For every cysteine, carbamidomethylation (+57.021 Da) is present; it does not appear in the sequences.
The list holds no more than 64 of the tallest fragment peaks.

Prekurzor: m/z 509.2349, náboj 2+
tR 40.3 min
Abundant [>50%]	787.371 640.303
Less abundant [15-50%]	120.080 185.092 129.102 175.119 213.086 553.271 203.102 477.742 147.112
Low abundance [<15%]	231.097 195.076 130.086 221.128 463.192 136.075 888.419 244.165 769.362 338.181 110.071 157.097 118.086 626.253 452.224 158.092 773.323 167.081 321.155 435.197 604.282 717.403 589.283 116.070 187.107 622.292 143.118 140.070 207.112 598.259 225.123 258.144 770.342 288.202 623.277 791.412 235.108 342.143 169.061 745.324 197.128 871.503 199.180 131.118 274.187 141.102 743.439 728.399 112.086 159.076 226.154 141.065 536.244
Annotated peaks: 112.09 -> imm. R-NH3, 120.08 -> imm. F, 136.08 -> imm. Y, 158.09 -> y1-NH3, 175.12 -> y1, 203.10 -> a2, 207.11 -> internal-FS-CO, 213.09 -> b2-H2O, 231.10 -> b2, 235.11 -> internal-FS, 321.16 -> y2-NH3, 338.18 -> y2, 435.20 -> y3-NH3, 452.22 -> y3, 536.24 -> y4-NH3, 553.27 -> y4, 622.29 -> y5-H2O, 623.28 -> y5-NH3, 640.30 -> y5, 769.36 -> y6-H2O, 770.34 -> y6-NH3, 787.37 -> y6, 888.42 -> y7
What it could be:
1. [+42.0106]-STFSTNYR	99%
PTMs: acetylation on the N-terminus | Mass error: -1.1 ppm | Explained intensity: 59% | Bond coverage: 7 of 7 | Protein: Keratin, type I cytoskeletal 18 (KRT18, P05783) | Neutral mass: 1016.455 Da

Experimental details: The sample originates from Homo sapiens. Recorded for this sample: clinical group: histologically normal; time: adult; material: pancreas; extract: SDS-PAGE gel protein fractionation; method: gel fractionation, LTQ Orbitrap Elite; fraction: 15. The digestion used trypsin. Spectra were acquired by HCD fragmentation.